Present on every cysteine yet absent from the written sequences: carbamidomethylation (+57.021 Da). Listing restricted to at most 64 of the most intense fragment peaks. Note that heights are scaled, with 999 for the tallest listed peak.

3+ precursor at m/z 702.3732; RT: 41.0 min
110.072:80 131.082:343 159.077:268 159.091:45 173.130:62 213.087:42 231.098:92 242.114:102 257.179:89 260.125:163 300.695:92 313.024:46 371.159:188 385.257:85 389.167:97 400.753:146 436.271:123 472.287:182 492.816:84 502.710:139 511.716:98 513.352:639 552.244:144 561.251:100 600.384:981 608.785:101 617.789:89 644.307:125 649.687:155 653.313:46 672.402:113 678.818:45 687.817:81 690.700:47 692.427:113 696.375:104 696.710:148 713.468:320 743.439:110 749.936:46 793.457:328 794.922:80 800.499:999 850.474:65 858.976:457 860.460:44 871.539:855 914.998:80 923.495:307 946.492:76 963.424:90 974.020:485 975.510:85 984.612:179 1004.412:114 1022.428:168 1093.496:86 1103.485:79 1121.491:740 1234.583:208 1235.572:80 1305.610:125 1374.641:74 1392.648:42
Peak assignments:
y4: 513.35
y4²⁺: 257.18
y5: 600.38
y5²⁺: 300.70
y6: 713.47
y7: 800.50
y7²⁺: 400.75
y8: 871.54
y8²⁺: 436.27
y9: 984.61
y9²⁺: 492.82
y13²⁺: 692.43
y14²⁺: 749.94
y15²⁺: 793.46
y16²⁺: 858.98
y17²⁺: 923.50
y18²⁺: 974.02
y18³⁺: 649.69
b2: 159.08
b3: 260.13
b4: 389.17
b10: 1022.43
b10²⁺: 511.72
b11: 1121.49
b11²⁺: 561.25
b12: 1234.58
b12²⁺: 617.79
b13: 1305.61
b13²⁺: 653.31
b14: 1392.65
b3-H2O: 242.11
b4-H2O: 371.16
b10-H2O: 1004.41
b10-H2O²⁺: 502.71
b11-H2O: 1103.49
b11-H2O²⁺: 552.24
b12-H2O²⁺: 608.79
b13-H2O²⁺: 644.31
b14-H2O: 1374.64
b14-H2O²⁺: 687.82
a2: 131.08
a11: 1093.50
precursor-H2O³⁺: 696.38
TE-H2O internal: 213.09
TE internal: 231.10
precursor-H2O³⁺ iso1: 696.71
Candidate: SATEMSDRGSVLASLSPLRK
Estimated confidence: 99%
PTMs: none
Precursor mass error: +1.5 ppm
Intensity explained: 88%
Observed mass: 2104.098 Da
Order not shown by the fragments: S1-A2, R8-S10, P17-K20

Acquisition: The analysed material came from Homo sapiens. The protease here was trypsin. The data were collected using HCD fragmentation.